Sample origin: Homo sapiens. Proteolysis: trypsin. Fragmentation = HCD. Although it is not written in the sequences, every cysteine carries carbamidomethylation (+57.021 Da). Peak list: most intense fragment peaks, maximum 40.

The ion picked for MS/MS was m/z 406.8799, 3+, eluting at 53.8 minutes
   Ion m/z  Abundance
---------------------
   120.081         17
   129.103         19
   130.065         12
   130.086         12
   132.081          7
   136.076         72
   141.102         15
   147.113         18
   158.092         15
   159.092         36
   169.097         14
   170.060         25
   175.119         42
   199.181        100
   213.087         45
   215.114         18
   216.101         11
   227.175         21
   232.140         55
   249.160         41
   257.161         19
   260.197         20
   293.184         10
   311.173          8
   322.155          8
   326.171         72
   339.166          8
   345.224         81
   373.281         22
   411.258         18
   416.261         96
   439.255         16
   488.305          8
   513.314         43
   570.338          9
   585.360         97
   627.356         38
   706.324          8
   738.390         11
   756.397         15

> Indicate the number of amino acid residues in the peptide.
Its length is 11 residues.

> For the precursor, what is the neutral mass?
Neutral mass: 1217.618 Da; formula: (m/z − 1.00728) × 3.

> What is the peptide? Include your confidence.
1) LYWQ[Deamidated]GGPALGR: confident

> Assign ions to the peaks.
  175.119 y1+
  232.140 y2+
  345.224 y3+
  416.261 y4+
  513.314 y5+
  257.161 y5++
  570.338 y6+
  627.356 y7+
  756.397 y8+
  706.324 b6+
  158.092 y1-NH3+
  215.114 y2-NH3+
  249.160 a2+
  141.102 int. PA-CO
  169.097 int. PA
  136.076 Y immonium
  159.092 W immonium

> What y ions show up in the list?
y1, y2, y3, y4, y5, y6, y7 and y8.

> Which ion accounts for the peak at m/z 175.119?
Ion: y1+. m/z: 175.119. Corresponds to the last residue (R), charge 1+.